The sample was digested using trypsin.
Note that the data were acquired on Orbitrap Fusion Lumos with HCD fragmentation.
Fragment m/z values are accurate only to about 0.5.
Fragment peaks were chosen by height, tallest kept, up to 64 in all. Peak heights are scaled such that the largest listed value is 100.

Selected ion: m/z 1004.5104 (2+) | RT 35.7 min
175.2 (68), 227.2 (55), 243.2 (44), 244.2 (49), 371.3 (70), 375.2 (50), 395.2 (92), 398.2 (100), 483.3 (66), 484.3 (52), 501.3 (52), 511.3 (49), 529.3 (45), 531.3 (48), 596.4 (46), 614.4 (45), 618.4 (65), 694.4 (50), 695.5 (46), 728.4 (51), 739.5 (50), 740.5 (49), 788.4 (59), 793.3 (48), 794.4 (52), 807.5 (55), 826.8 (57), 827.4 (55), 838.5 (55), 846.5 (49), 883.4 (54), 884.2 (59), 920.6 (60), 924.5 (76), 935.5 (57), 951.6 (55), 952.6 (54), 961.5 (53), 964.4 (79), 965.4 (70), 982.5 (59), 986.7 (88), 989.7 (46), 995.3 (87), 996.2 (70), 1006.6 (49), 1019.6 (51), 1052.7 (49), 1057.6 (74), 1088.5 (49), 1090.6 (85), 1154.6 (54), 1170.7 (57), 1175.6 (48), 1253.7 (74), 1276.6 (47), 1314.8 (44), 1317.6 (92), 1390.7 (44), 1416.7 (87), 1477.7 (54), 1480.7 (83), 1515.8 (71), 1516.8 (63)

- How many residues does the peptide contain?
  Its length is 17 residues.

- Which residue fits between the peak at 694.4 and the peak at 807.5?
  A residue mass of 113.1, that of leucine or isoleucine (L/I), matches the observed gap of 113.1.

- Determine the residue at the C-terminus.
  Arginine (R).

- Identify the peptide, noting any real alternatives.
  IELHDDDIHLIALDGYR
Posterior probability: 99%
Next best: none found

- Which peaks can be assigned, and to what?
  175.2 y1, 243.2 b2, 395.2 y3, 694.4 y6, 807.5 y7, 838.5 b7, 920.6 y8, 995.3 precursor-H2O^2, 1057.6 y9, 1088.5 b9, 1170.7 y10, 1314.8 b11, 1515.8 y13, 1516.8 y13 isotope

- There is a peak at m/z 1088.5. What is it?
  mz=1088.5; ion=b9; description=the first 9 residues (IELHDDDIH), charge 1+

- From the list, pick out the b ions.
  b2, b7, b9 and b11.

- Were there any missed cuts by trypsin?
  Missed sites: 0.